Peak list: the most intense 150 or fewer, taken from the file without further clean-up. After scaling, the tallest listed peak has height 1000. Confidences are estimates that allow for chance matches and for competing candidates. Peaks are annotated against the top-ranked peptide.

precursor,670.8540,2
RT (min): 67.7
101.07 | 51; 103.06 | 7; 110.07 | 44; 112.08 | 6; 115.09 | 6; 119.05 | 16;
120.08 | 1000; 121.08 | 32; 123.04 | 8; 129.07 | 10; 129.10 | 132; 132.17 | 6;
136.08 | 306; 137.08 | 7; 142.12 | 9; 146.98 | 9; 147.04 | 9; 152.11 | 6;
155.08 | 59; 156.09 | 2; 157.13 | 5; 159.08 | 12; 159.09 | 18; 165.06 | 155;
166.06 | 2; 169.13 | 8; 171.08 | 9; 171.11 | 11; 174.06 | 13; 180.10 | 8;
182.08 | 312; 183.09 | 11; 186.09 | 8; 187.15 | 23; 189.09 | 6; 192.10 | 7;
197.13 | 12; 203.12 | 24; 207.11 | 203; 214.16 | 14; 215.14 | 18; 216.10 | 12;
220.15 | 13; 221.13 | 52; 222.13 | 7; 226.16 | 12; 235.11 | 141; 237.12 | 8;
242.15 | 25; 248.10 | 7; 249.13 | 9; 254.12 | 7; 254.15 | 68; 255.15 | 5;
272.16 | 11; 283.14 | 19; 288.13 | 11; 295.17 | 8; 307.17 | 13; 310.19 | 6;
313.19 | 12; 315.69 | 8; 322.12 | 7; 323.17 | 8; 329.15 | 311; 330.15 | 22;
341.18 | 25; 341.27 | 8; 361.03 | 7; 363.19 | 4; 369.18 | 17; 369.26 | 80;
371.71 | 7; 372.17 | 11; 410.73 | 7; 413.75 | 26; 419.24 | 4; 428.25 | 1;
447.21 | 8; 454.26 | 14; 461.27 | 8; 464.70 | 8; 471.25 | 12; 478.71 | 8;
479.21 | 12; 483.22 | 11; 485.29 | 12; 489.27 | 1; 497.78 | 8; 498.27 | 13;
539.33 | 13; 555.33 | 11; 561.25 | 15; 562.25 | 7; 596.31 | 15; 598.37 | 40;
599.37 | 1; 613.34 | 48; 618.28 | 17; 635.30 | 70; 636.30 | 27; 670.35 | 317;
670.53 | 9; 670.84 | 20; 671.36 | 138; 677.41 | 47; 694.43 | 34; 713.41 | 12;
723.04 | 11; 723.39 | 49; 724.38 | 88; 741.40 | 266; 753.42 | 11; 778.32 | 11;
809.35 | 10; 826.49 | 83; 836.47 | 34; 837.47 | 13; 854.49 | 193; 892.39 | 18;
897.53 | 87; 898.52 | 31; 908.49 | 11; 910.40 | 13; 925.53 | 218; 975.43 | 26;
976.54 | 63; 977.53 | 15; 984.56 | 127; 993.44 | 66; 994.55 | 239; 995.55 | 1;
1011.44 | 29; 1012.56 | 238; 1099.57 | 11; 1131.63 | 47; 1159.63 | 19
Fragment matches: [(182.08, "y(1) +Y"), (329.15, "y(2) +F"), (1099.57, "y(9)"), (242.15, "b(2) +QL"), (485.29, "b(4) +RS"), (613.34, "b(5) +Q"), (307.17, "b(5) 2+"), (741.40, "b(6) +Q"), (854.49, "b(7) +L"), (925.53, "b(8) +A"), (1012.56, "b(9) +S"), (1159.63, "b(10) +F"), (596.31, "b(5)-NH3"), (723.39, "b(6)-H2O"), (724.38, "b(6)-NH3"), (836.47, "b(7)-H2O"), (419.24, "b(7)-NH3 2+"), (908.49, "b(8)-NH3"), (454.26, "b(8)-H2O 2+"), (994.55, "b(9)-H2O"), (497.78, "b(9)-H2O 2+"), (498.27, "b(9)-NH3 2+"), (101.07, "a(1)"), (214.16, "a(2)"), (713.41, "a(6)"), (826.49, "a(7)"), (897.53, "a(8)"), (984.56, "a(9)"), (1131.63, "a(10)"), (159.08, "internal-AS"), (207.11, "internal-SF-CO"), (216.10, "internal-SQ"), (235.11, "internal-SF"), (254.15, "internal-LAS-H2O"), (272.16, "internal-LAS"), (313.19, "internal-QLA"), (120.08, "imm F"), (136.08, "imm Y"), (121.08, "imm F M+1"), (137.08, "imm Y M+1"), (183.09, "y(1) M+1"), (255.15, "internal-LAS-H2O M+1"), (330.15, "y(2) M+1"), (995.55, "b(9)-H2O M+1")]
Putative IDs:
1. QLRSQQLASFY (99%)
Monoisotopic mass: 1339.6884 Da | Backbone bonds with an ion: 8 of 10 | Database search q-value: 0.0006 | From protein: Ubiquitin carboxyl-terminal hydrolase 24 (USP24, Q9UPU5) | Residues: 1419-1429 | Measured neutral mass: 1339.693 Da

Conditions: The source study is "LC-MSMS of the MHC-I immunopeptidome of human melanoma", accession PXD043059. This sample is of Homo sapiens origin. Sample conditions: extract: MHC class I immunoprecipitated peptides. The analysis was done without digesting the sample with a protease. The experiment used orbitrap as its mass spectrometer.